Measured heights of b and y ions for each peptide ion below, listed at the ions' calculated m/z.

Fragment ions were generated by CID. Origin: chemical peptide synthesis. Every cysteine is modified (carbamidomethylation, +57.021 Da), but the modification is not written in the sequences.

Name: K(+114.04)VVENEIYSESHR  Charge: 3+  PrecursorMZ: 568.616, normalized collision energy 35
175.119; 30 "y1"
200.109; 20 "y3^2"
308.146; 70 "y5^2"
312.178; 40 "y2"
342.214; 100 "b2"
342.687; 40 "b5^2"
389.678; 260 "y6^2"
399.210; 210 "y3"
407.209; 90 "b6^2"
441.282; 210 "b3"
446.220; 140 "y7^2"
463.751; 50 "b7^2"
510.741; 20 "y8^2"
528.253; 190 "y4"
545.282; 30 "b8^2"
588.798; 130 "b9^2"
615.284; 690 "y5"
632.284; 150 "y10^2"
681.818; 660 "y11^2"
684.367; 60 "b5"
731.352; 110 "y12^2"
765.365; 20 "b12^2"
778.348; 1000 "y6"
813.410; 660 "b6"
891.432; 80 "y7"
926.494; 260 "b7"
1089.557; 30 "b8"

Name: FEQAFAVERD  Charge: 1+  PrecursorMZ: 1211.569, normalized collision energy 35
405.177; 80 "b3"
419.188; 20 "y3"
476.214; 20 "b4"
518.257; 20 "y4"
589.294; 40 "y5"
623.282; 40 "b5"
694.320; 100 "b6"
736.362; 70 "y6"
793.388; 120 "b7"
807.400; 80 "y7"
922.430; 60 "b8"
935.458; 1000 "y8"
1064.501; 30 "y9"
1078.532; 950 "b9"

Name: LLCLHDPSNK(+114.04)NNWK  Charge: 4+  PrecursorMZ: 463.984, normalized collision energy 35
147.113; 10 "y1"
227.175; 110 "b2"
319.178; 30 "b5^2"
333.192; 40 "y2"
367.853; 10 "y8^3"
376.692; 100 "b6^2"
387.206; 20 "b3"
402.212; 50 "y5^2"
406.195; 20 "y9^3"
425.218; 10 "b7^2"
431.552; 60 "b10^3"
447.235; 80 "y3"
451.881; 50 "y10^3"
489.576; 40 "y11^3"
507.581; 20 "b12^3"
525.755; 200 "b9^2"
542.920; 1000 "y12^3"
551.275; 430 "y8^2"
561.278; 80 "y4"
569.607; 40 "b13^3"
580.614; 590 "y13^3"
608.789; 50 "y9^2"
637.349; 10 "b5"
646.824; 20 "b10^2"
677.318; 30 "y10^2"
733.860; 20 "y11^2"
752.376; 30 "b6"
813.876; 10 "y12^2"

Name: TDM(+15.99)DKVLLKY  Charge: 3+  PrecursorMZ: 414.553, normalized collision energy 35
182.081; 231 "y1"
212.134; 22 "y3^2"
217.082; 132 "b2"
268.676; 176 "y4^2"
304.123; 33 "b5^2"
310.176; 110 "y2"
318.210; 88 "y5^2"
353.657; 143 "b6^2"
364.117; 33 "b3"
382.257; 88 "y6^2"
423.260; 341 "y3"
439.771; 88 "y7^2"
466.742; 44 "b8^2"
479.144; 55 "b4"
513.289; 780 "y8^2"
530.789; 187 "b9^2"
536.344; 472 "y4"
570.802; 1000 "y9^2"
607.239; 143 "b5"
635.413; 55 "y5"
706.308; 110 "b6"
819.392; 11 "b7"
932.476; 33 "b8"

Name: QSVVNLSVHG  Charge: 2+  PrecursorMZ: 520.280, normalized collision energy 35
213.098; 40 "y2"
216.098; 20 "b2"
312.167; 20 "y3"
315.166; 20 "b3"
363.201; 20 "y7^2"
399.199; 270 "y4"
412.735; 20 "y8^2"
414.235; 20 "b4"
482.764; 50 "b9^2"
512.283; 1000 "y5"
626.326; 260 "y6"
641.362; 10 "b6"
725.394; 120 "y7"
824.462; 50 "y8"

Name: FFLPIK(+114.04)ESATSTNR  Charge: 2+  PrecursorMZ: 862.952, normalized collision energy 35
295.144; 40 "b2"
390.210; 20 "y3"
408.228; 20 "b3"
477.242; 50 "y4"
505.281; 10 "b4"
554.273; 50 "y9^2"
578.289; 50 "y5"
610.815; 20 "y10^2"
618.365; 10 "b5"
649.326; 50 "y6"
659.341; 1000 "y11^2"
715.884; 350 "y12^2"
736.358; 90 "y7"
789.418; 10 "y13^2"
865.401; 20 "y8"
989.545; 20 "b7"
1107.539; 90 "y9"
1147.615; 20 "b9"
1220.623; 20 "y10"
1248.662; 20 "b10"
1317.676; 200 "y11"
1430.760; 10 "y12"